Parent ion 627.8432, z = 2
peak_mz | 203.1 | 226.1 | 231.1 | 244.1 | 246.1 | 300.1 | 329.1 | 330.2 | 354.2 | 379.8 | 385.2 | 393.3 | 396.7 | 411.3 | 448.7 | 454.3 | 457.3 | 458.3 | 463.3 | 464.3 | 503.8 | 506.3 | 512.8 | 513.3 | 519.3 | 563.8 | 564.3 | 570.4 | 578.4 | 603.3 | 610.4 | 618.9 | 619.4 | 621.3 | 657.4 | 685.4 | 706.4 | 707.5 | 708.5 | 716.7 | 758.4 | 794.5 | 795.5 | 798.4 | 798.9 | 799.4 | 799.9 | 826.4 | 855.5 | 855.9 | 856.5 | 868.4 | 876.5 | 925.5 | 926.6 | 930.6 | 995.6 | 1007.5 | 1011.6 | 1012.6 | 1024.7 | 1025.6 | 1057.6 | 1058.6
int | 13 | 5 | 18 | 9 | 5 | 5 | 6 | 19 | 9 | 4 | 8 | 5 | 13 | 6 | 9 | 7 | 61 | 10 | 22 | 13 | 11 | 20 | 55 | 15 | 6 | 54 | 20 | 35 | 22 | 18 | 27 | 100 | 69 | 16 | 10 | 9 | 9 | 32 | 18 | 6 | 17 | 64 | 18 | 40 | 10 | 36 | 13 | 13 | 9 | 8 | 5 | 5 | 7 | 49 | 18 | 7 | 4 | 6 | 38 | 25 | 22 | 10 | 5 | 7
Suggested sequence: VMVMSHLGRPK
Confidence: 99%
Calculated mass: 1253.6737 Da
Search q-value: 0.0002
Protein: Phosphoglycerate kinase (pgk, A0A1E7YWR9)
Protein positions: 55-65
Organism: Acidithiobacillus caldus
Observed mass: 1253.672 Da
Fragment assignments:
203.1: a2
226.1: y2-H2O
231.1: b2
244.1: y2
330.2: b3
354.2: y6(2+)
454.3: y8-H2O(2+)
457.3: y4
458.3: y4 isotope
463.3: y8(2+)
506.3: b9(2+)
512.8: y9(2+)
570.4: y5
578.4: y10(2+)
618.9: p-H2O(2+)
657.4: a6
685.4: b6
707.5: y6
708.5: y6 isotope
794.5: y7
795.5: y7 isotope
798.4: b7
855.5: b8
925.5: y8
926.6: y8 isotope
1007.5: y9-NH3
1011.6: b9
1012.6: b9 isotope
1024.7: y9
1025.6: y9 isotope

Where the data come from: Sample organism: Acidithiobacillus caldus. Sample details: material: planktonic cells. The protein sample was treated with trypsin for digestion. Mass spectrometer: LTQ Orbitrap Elite. Fragment masses are of low resolution, good to about 0.5 m/z.